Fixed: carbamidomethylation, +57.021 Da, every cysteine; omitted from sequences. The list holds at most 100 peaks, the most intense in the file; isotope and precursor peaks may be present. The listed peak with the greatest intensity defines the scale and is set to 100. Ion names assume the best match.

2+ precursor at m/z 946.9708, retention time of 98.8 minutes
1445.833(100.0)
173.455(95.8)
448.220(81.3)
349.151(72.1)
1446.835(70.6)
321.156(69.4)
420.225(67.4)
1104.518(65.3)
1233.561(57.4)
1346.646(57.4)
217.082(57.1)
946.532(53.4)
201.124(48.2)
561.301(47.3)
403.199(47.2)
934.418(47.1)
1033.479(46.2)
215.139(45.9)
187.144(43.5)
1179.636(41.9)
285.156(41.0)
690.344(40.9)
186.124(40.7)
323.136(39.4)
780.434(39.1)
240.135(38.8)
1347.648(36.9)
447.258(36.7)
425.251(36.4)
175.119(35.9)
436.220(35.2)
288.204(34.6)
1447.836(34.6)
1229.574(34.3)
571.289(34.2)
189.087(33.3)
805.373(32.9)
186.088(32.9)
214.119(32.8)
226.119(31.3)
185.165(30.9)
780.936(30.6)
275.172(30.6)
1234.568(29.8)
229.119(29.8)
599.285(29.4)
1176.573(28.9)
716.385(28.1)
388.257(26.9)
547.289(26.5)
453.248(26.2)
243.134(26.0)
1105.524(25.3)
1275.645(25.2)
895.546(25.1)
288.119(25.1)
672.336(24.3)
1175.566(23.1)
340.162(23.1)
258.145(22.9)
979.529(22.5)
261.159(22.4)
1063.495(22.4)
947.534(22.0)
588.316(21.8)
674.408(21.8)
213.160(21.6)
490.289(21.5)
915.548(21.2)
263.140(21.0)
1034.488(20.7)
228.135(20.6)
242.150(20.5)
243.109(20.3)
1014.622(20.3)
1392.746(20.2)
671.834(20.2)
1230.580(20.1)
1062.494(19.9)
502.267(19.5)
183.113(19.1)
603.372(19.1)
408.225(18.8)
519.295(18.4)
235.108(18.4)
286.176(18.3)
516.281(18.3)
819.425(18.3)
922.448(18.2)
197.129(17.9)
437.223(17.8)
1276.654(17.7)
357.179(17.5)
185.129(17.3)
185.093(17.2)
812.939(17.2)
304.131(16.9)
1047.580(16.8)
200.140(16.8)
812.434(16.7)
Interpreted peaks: 186.088 is b3; 321.156 is a4; 349.151 is b4; 420.225 is a5; 447.258 is y4; 448.220 is b5; 519.295 is a6; 547.289 is b6; 561.301 is y5; 672.336 is y6-H2O; 690.344 is y6; 805.373 is y7; 934.418 is y8; 1033.479 is y9; 1034.488 is y9+i; 1104.518 is y10; 1105.524 is y10+i; 1233.561 is y11; 1234.568 is y11+i; 1346.646 is y12; 1347.648 is y12+i
Candidate: GGAYVVLEAVEDENSNVK (prob. 0.99)
Modified residues: none | Formula: C81H129N21O31 | Monoisotopic mass: 1891.9163 Da | Mass error: +5.7 ppm | Intensity explained: 29% | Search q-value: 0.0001 | Protein: Protein translocase subunit SecD (secD, D5RBP1) | Measured neutral mass: 1891.927 Da | Order not fixed by the main ion series: G1-A3, S15-K18

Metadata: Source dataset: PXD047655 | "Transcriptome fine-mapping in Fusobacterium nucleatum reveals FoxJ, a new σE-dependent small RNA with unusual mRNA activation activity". Organism: Fusobacterium nucleatum subsp. nucleatum ATCC 23726. Experimental condition: strain: ATCC 23726; material: cells; genome: NZ_CP028109.1. Protease: trypsin. The mass spectrometer used was Orbitrap Fusion, with HCD as the fragmentation method.